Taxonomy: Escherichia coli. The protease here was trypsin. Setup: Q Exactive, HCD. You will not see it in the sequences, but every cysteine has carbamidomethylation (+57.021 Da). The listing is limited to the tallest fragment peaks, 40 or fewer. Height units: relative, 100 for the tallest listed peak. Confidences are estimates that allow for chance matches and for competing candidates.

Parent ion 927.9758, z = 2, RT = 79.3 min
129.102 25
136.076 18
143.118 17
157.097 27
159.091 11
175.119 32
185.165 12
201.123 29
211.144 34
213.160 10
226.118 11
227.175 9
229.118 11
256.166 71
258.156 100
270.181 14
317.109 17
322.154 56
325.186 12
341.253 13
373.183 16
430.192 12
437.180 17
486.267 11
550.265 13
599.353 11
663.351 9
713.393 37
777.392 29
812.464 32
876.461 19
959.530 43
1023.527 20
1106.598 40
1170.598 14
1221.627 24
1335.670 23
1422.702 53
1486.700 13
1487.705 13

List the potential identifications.
VGVLSNDFFVNLLDM[Oxidation]R, probability 0.99

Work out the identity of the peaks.
129.102 a2; 157.097 b2; 175.119 y1; 256.166 b3; 258.156 y2-CH4SO; 270.181 internal GVL; 317.109 internal SND; 322.154 y2; 373.183 y3-CH4SO; 430.192 internal LSND; 437.180 y3; 486.267 y4-CH4SO; 550.265 y4; 599.353 y5-CH4SO; 663.351 y5; 713.393 y6-CH4SO; 777.392 y6; 812.464 y7-CH4SO; 876.461 y7; 959.530 y8-CH4SO; 1023.527 y8; 1106.598 y9-CH4SO; 1170.598 y9; 1221.627 y10-CH4SO; 1335.670 y11-CH4SO; 1422.702 y12-CH4SO; 1486.700 y12; 1487.705 y12 iso1

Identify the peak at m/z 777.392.
The annotation at m/z 777.392 is y6, which stands for the last 6 residues (NLLDMR), charge 1+.

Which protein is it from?
Catalase-peroxidase 1 (katG1, Q7A978), residues 635 to 650.

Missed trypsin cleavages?
Zero.